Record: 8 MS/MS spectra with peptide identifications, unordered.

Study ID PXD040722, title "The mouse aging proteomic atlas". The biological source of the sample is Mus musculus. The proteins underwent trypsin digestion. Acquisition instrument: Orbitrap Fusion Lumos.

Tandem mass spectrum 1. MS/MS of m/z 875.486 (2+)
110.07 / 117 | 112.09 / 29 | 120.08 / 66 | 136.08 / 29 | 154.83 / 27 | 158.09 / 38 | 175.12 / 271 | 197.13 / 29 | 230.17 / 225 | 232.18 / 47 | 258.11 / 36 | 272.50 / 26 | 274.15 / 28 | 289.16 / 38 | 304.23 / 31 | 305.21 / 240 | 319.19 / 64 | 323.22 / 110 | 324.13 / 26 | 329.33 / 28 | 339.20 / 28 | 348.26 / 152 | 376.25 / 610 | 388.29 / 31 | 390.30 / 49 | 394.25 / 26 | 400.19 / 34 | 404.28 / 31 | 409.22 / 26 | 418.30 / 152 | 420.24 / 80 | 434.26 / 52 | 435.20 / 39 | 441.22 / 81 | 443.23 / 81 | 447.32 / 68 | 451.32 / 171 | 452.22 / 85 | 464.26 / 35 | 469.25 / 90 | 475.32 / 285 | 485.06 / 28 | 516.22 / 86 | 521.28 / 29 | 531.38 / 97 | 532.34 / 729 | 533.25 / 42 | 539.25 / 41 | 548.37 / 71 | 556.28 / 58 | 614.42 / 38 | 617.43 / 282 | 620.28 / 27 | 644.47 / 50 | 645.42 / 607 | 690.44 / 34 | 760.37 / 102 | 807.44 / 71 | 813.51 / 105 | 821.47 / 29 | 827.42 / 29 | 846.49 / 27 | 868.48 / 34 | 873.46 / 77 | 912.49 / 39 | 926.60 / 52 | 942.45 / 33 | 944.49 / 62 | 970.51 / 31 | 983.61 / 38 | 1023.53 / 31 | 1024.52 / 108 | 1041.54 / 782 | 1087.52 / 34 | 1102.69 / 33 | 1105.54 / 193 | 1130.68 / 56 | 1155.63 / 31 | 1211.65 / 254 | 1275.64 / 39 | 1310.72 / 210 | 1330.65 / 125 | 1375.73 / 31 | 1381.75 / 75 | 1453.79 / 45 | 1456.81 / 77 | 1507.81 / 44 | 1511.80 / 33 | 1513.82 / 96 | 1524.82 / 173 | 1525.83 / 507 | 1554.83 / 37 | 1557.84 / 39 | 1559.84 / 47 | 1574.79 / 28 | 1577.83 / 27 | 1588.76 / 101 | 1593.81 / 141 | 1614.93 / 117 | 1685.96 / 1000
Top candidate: (+304.21)-AVGIPALGFSPM(+15.99)NR (confidence 99%)
PTMs: a TMTpro tag on the N-terminus and oxidation on M12; Matched intensity: 52%; Observed mass: 1748.957 Da
Assignments: y10-CH4SO (1041.54), b3 (532.34), b1 (376.25), b4 (645.42), b2 (475.32), a4 (617.43), y1 (175.12), y12-CH4SO (1211.65), whole tag (305.21), y13-CH4SO (1310.72), y10 (1105.54), a1 (348.26), b6 (813.51), y7-CH4SO (760.37), y4-CH4SO (469.25), y4-NH3 (516.22), y8-CH4SO (873.46), a2 (447.32), imm(F) (120.08), y9-CH4SO (944.49), y5-CH4SO (556.28), b9 (1130.68), b7 (926.60), y4 (533.25), b13-H2O (1557.84), y12 (1275.64), y1-NH3 (158.09), y2 (289.16), b8 (983.61), a9 (1102.69), imm(R-NH3) (112.09), int(GIPA) (339.20), y5 (620.28)

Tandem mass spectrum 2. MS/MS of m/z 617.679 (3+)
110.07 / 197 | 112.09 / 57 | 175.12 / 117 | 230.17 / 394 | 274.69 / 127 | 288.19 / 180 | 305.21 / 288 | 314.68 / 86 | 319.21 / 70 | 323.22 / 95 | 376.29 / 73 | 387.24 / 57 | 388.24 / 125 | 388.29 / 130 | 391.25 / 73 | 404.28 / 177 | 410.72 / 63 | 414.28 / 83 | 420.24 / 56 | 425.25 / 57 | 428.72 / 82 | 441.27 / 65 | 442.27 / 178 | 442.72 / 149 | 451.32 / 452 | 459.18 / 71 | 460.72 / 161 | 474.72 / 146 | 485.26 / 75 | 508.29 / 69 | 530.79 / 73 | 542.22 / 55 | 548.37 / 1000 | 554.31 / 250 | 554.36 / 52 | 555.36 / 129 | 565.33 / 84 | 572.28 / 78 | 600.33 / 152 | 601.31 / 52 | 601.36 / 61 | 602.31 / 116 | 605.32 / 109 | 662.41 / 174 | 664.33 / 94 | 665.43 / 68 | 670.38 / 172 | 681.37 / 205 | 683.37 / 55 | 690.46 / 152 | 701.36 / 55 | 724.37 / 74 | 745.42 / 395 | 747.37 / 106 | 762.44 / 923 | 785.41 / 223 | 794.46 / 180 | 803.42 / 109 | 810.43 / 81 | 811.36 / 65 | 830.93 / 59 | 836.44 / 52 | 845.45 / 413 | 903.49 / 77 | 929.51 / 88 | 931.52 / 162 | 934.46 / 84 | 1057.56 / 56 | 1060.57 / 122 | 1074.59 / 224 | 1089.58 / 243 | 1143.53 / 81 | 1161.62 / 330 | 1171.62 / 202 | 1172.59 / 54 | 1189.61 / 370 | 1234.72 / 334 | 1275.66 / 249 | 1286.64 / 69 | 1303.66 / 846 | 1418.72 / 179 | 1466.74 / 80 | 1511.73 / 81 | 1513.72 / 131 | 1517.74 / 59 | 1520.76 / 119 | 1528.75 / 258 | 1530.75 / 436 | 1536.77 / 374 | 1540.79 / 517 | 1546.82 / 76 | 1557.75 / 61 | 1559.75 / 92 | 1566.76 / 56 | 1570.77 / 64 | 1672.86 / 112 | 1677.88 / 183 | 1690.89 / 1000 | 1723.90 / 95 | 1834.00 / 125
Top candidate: (+304.21)-VSRDPSNENPK(+304.21) (confidence 99%)
PTMs: a TMTpro tag on the N-terminus and a TMTpro tag on K11; Matched intensity: 36%; Observed mass: 1850.015 Da
Assignments: y2 (548.37), b4 (762.44), b9 (1303.66), y1 (451.32), b4-NH3 (745.42), b8 (1189.61), a8 (1161.62), whole tag (305.21), a9 (1275.66), y7 (1089.58), b1 (404.28), y3 (662.41), y2 2+ (274.69), b7 (1060.57), b6-NH3 (929.51), y10 2+ (724.37), b7 2+ (530.79), a1 (376.29), b9-NH3 (1286.64), imm(R-NH3) (112.09), int(PSNEN) (542.22), b8-NH3 (1172.59)

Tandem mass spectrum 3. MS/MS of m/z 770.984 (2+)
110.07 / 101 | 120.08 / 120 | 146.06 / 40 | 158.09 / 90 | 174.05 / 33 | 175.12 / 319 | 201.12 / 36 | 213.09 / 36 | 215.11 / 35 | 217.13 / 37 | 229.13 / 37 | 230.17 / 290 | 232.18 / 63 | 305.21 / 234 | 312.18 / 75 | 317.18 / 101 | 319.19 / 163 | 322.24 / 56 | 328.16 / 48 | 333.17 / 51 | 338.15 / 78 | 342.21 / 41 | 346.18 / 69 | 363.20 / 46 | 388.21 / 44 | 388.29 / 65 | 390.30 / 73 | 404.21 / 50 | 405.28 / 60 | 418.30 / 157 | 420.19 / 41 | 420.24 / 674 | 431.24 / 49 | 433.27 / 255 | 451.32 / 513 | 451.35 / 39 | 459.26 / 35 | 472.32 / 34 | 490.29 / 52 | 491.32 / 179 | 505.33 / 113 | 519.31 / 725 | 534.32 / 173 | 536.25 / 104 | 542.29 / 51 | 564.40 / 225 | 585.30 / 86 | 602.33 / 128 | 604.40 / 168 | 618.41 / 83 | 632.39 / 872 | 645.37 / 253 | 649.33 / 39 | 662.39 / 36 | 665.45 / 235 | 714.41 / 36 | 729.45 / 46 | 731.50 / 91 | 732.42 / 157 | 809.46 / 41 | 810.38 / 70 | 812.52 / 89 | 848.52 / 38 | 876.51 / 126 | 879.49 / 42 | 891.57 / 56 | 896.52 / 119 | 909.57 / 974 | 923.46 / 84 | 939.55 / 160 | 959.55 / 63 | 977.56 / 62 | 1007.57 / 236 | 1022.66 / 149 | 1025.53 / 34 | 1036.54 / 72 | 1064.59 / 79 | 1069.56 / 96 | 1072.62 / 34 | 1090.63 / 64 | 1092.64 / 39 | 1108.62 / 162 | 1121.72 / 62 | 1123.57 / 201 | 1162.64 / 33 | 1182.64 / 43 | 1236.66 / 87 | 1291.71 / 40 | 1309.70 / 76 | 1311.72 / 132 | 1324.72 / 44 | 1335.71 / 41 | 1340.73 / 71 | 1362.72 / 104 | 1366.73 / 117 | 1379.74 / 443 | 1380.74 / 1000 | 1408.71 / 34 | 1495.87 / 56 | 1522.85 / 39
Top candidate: (+304.21)-DVLPFTLK(+304.21) (confidence 99%)
PTMs: a TMTpro tag on the N-terminus and a TMTpro tag on K8; Matched intensity: 42%; Observed mass: 1539.953 Da
Assignments: y5 (909.57), b3 (632.39), b2 (519.31), b1 (420.24), y1 (451.32), y3 (665.45), whole tag (305.21), y2 (564.40), a2 (491.32), a3 (604.40), y6 (1022.66), b5 (876.51), imm(F) (120.08), y4 (812.52), int(PFT) (346.18), b6-H2O (959.55), b6 (977.56), y7 (1121.72), y5-H2O (891.57), int(PFT-H2O) (328.16), b4 (729.45), a5 (848.52), int(LPFT) (459.26)

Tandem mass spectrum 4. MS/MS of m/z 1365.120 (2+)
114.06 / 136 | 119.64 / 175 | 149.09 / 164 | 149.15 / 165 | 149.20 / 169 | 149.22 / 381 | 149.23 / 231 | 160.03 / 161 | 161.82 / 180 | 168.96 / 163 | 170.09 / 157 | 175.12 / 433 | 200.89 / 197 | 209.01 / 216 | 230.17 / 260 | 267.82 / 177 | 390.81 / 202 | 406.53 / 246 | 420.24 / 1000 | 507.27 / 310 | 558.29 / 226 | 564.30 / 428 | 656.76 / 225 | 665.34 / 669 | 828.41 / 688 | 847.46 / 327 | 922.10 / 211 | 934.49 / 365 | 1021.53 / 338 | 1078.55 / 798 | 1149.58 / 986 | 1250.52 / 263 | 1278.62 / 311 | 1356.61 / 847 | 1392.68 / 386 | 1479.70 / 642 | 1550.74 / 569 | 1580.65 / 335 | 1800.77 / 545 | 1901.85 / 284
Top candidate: [+304.2071]-DSGTYTC[+45.9877]TASNEAGSSSSSAAVAVR (confidence 90%)
Observed mass: 2728.225 Da
Assignments: b1 (420.24), y13 (1149.58), parent-NH3 2+ (1356.61), y12 (1078.55), b5 (828.41), b4 (665.34), y16 (1479.70), y17 (1550.74), y19 (1800.77), y1 (175.12), b3 (564.30), y15 (1392.68), y10 (934.49), y11 (1021.53), b12 (1580.65), y9 (847.46), y14 (1278.62), b2 (507.27), y20 (1901.85), b9 (1250.52)

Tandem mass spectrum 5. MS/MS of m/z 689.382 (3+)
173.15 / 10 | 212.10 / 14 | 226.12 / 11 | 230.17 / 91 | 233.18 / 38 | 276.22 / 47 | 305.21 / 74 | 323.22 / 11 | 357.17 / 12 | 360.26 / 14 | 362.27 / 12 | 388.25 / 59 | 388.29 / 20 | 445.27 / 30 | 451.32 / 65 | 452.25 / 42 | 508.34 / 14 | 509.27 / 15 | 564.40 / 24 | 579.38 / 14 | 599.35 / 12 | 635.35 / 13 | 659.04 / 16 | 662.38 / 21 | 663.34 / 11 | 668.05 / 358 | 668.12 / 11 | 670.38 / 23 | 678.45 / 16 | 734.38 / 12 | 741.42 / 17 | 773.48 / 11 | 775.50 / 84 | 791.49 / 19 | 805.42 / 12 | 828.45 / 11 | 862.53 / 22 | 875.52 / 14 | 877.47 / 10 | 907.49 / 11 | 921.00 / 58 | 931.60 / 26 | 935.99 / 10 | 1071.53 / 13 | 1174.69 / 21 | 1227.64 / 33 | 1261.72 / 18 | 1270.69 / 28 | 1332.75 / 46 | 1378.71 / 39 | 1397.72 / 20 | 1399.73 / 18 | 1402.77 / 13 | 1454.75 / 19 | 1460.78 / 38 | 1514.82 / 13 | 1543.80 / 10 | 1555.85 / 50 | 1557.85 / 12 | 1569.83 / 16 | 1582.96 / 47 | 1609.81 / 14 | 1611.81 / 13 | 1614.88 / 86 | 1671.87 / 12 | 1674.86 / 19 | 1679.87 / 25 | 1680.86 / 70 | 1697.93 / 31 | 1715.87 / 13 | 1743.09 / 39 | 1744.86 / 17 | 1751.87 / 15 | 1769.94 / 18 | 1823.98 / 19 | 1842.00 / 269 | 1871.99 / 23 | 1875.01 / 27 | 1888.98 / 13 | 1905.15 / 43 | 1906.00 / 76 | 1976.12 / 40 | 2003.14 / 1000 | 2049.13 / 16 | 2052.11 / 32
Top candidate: (+304.21)-M(+15.99)GPGAASGGERPNLK(+304.21) (confidence 90%)
PTMs: a TMTpro tag on the N-terminus, oxidation on M1 and a TMTpro tag on K15; Matched intensity: 29%; Observed mass: 2065.124 Da
Assignments: parent-CH4SO 3+ (668.05), y14 (1614.88), y4 (775.50), whole tag (305.21), y1 (451.32), y4 2+ (388.25), y10 (1332.75), b1 (452.25), b11-CH4SO (1227.64), b2-CH4SO (445.27), y5 (931.60), y2 (564.40), b5-CH4SO (670.38), y8 (1174.69), y9 (1261.72), b6-CH4SO (741.42), y3 (678.45), b2 (509.27), a4 (635.35), b5 (734.38), y13 (1557.85), b4-CH4SO (599.35), b6 (805.42), b7-CH4SO (828.45), b4 (663.34)

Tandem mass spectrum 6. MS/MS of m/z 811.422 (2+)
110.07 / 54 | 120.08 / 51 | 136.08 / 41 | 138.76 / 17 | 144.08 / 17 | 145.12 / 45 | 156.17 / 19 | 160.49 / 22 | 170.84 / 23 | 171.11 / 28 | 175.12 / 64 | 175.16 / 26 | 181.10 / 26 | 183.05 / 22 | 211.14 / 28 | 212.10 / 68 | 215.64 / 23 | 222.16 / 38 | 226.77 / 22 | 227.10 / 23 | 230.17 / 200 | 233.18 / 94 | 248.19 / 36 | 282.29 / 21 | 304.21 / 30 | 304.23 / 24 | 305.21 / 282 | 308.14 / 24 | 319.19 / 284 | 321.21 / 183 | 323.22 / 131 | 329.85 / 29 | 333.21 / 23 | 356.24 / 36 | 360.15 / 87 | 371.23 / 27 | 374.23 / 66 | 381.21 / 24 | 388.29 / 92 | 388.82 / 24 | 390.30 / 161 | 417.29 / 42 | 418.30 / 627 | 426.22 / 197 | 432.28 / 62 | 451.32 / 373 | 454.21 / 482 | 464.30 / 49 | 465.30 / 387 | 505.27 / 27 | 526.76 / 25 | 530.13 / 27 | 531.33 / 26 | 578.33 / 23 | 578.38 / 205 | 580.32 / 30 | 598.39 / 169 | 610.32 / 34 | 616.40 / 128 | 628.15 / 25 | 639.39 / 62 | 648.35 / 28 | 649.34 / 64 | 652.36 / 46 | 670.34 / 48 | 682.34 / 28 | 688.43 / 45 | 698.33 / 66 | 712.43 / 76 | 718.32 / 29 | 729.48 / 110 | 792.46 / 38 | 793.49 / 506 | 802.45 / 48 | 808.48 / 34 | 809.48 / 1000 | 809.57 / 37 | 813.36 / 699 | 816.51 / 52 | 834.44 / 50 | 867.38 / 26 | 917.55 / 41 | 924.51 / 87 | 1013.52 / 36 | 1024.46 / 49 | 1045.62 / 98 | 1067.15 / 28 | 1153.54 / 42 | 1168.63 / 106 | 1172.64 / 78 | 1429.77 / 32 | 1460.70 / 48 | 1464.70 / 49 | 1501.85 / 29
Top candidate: [+304.2071]-C[+45.9877]PFDPNFK[+304.2071] (confidence 90%)
Observed mass: 1620.829 Da
Assignments: y4 (809.48), b4 (813.36), b1 (454.21), y1 (451.32), whole tag (305.21), a1 (426.22), y2 (598.39), y7 (1168.63), int(PFD) (360.15), y5 (924.51), y3 (712.43), b3 (698.33), imm(F) (120.08), b6 (1024.46), a3 (670.34), y4-NH3 (792.46), int(PFDPNF) (718.32)

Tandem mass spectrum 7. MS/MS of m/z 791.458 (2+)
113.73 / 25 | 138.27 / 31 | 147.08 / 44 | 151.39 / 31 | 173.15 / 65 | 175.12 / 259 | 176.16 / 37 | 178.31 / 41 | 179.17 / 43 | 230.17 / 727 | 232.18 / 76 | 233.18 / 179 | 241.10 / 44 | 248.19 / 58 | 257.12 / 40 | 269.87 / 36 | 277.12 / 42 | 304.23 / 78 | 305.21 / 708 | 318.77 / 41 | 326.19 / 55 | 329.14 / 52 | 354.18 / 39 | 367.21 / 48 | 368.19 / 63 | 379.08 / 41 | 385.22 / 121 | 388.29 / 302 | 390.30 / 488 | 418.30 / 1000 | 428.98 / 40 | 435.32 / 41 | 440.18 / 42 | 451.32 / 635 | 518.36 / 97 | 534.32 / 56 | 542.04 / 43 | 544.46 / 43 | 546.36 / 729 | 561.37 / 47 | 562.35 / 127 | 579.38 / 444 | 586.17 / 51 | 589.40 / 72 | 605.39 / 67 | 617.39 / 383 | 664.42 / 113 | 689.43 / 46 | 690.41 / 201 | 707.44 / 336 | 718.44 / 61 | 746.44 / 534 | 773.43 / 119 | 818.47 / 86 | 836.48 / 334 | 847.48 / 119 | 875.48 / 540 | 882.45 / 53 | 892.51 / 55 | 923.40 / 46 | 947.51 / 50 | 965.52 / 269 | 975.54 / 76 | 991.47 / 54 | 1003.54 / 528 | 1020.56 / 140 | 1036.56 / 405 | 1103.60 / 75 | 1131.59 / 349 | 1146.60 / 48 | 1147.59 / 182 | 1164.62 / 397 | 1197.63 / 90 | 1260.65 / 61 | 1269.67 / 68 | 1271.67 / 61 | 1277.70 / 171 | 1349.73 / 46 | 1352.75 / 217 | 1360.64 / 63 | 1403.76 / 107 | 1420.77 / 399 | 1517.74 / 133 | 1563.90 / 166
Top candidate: (+304.21)-LQAEEQQK(+304.21) (confidence 99%)
PTMs: a TMTpro tag on the N-terminus and a TMTpro tag on K8; Matched intensity: 65%; Observed mass: 1580.901 Da
Assignments: b1 (418.30), b2 (546.36), whole tag (305.21), y1 (451.32), b5 (875.48), b4 (746.44), b6 (1003.54), a1 (390.30), y2 (579.38), y6 (1036.56), y7 (1164.62), b3 (617.39), b7 (1131.59), y3 (707.44), y4 (836.48), y5 (965.52), y3-NH3 (690.41), y7-NH3 (1147.59), y2-NH3 (562.35), a5 (847.48), a2 (518.36), y4-H2O (818.47), a6 (975.54), a7 (1103.60), a3 (589.40), a4 (718.44), int(QAE) (329.14), y5-H2O (947.51), y7-H2O (1146.60), y2-H2O (561.37), y3-H2O (689.43), int(QQ) (257.12)

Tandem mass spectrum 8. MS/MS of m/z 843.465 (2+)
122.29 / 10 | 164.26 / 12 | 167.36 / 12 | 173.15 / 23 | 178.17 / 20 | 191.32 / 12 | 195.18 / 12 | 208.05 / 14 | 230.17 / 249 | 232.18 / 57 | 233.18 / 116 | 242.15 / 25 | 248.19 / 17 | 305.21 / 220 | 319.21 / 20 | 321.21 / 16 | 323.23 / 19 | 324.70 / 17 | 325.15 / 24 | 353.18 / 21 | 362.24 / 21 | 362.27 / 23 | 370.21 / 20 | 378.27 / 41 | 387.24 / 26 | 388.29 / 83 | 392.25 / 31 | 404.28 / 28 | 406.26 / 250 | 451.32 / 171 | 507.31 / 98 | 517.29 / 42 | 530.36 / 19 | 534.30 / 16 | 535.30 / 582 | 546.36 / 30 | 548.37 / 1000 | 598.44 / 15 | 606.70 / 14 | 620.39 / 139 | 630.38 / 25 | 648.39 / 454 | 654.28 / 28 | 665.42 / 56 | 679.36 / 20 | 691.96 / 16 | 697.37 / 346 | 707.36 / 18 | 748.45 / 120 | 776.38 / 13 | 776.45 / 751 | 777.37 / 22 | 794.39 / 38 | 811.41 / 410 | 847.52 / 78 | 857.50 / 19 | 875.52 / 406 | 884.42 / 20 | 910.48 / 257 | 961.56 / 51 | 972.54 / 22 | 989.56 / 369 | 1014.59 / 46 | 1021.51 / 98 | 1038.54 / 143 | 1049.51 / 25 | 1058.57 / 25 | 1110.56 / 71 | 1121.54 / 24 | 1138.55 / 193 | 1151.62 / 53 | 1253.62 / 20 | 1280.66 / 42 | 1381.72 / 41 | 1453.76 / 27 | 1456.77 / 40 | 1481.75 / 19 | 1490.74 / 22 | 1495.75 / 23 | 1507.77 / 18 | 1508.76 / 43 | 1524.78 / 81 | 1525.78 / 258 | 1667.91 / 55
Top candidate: [+304.2071]-TEIQVNC[+45.9877]PK[+304.2071] (confidence 90%)
Observed mass: 1684.915 Da
Assignments: y2 (548.37), b4 (776.45), b2 (535.30), b3 (648.39), y4 (811.41), b5 (875.52), b6 (989.56), y3 (697.37), y5 (910.48), b1 (406.26), whole tag (305.21), b7 (1138.55), y1 (451.32), y6 (1038.54), a3 (620.39), a4 (748.45), y6-NH3 (1021.51), a2 (507.31), a5 (847.52), a7 (1110.56), y7 (1151.62), a6 (961.56), y8 (1280.66), b2-H2O (517.29), a1 (378.27), y4-NH3 (794.39), int(IQ) (242.15), b3-H2O (630.38), b6-NH3 (972.54), y3-H2O (679.36), y2-H2O (530.36)